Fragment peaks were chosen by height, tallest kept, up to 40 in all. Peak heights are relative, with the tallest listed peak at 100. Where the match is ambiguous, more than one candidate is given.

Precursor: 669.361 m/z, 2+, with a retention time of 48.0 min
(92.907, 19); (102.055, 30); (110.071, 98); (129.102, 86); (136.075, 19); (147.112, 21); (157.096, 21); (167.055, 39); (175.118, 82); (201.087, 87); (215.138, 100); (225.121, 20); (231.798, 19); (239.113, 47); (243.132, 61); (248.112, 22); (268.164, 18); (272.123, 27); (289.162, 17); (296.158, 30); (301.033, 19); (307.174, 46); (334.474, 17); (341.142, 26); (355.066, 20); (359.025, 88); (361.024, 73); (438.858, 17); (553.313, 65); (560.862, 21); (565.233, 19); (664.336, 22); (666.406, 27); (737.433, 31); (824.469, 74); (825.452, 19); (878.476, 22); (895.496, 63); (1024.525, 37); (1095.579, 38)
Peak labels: y1 +R 175.12, y5 553.31, y6 +L 666.41, y7 +A 737.43, y8 +S 824.47, y9 +A 895.50, y10 +E 1024.53, y11 +A 1095.58, b2 +EL 243.13, y9-NH3 878.48, b2-H2O 225.12, b3-H2O 296.16, a1 102.06, a2 215.14, int(AE) 201.09, int(AEA) 272.12, imm H 110.07
Putative IDs:
  ELAEASALGALHR [secure, 99%]
Modified residues: none | Calculated mass: 1336.7099 Da | Intensity explained: 56% | Backbone bonds with an ion: 8 of 12 | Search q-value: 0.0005 | Measured neutral mass: 1336.707 Da

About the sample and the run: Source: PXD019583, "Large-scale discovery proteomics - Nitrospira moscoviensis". Sample origin: Nitrospira moscoviensis. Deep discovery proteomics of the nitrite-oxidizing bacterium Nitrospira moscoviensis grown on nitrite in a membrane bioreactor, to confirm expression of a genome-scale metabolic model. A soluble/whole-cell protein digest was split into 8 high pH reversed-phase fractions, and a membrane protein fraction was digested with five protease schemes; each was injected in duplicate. Conditions of this sample: run type: fraction series; strain: M-1; genome: NZ_CP011801.1; material: cells; medium: NOB mineral salts medium with nitrite; setting: membrane bioreactor, steady state; extract: soluble protein fraction, high pH reversed-phase fractionated; fraction: high pH fraction 4. The digesting enzyme was trypsin. Instrument: Q Exactive.